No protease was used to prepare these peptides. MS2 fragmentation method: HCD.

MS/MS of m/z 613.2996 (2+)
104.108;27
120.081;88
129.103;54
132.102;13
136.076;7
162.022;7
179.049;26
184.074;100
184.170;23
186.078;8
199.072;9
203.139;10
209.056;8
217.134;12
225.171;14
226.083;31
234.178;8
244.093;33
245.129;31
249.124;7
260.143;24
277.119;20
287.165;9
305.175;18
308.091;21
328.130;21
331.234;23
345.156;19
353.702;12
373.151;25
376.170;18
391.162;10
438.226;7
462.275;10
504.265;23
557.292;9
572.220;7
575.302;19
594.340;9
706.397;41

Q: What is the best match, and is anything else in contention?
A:
  ENFEPFMKAI, probability 0.99

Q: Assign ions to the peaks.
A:
132.102: y1
203.139: y2
331.234: y3
462.275: y4
305.175: y5++
706.397: y6
353.702: y6++
244.093: b2
391.162: b3
226.083: b2-H2O
373.151: b3-H2O
376.170: int(PFM)
504.265: int(PFMK)
575.302: int(PFMKA)
120.081: imm(F)

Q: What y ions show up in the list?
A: y1, y2, y3, y4, y5 and y6.

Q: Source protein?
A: Fatty acid-binding protein, liver (Fabp1, P12710), residues 13 to 22.

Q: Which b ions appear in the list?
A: b2 and b3.

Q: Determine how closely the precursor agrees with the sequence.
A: With a calculated m/z of 613.2997, the error comes to -0.2 ppm.